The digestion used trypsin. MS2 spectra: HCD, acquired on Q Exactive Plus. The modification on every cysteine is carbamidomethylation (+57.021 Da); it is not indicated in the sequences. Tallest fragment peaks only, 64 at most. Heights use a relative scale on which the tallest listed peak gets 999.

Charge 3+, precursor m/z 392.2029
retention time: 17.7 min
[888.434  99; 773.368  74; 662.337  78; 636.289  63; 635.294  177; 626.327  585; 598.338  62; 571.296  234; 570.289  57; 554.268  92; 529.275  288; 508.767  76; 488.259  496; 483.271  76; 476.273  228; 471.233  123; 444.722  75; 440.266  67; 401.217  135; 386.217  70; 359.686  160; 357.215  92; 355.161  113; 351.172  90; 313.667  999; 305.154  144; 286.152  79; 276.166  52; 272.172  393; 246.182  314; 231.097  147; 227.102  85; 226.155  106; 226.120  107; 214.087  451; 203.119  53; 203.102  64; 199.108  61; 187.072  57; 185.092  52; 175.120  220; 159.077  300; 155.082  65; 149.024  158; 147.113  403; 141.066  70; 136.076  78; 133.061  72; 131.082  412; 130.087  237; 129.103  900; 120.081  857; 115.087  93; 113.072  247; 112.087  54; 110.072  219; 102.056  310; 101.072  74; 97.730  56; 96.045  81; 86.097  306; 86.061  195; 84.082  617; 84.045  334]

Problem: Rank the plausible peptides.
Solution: GTKPEGETEVK [almost certain, 99%]

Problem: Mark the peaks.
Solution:
ion	m/z
y_1-H2O	129.103
immonium K-NH3	84.082
a_2	131.082
y_1	147.113
immonium E-H2O	84.045
y_2	246.182
immonium E	102.056
b_2	159.077
y_1-NH3	130.087
y_4	476.273
y_8	888.434
y_3-H2O	357.215
y_6	662.337
y_9²⁺	508.767
y_8²⁺	444.722
y_7-H2O	773.368
b_2-H2O	141.066
b_6	570.289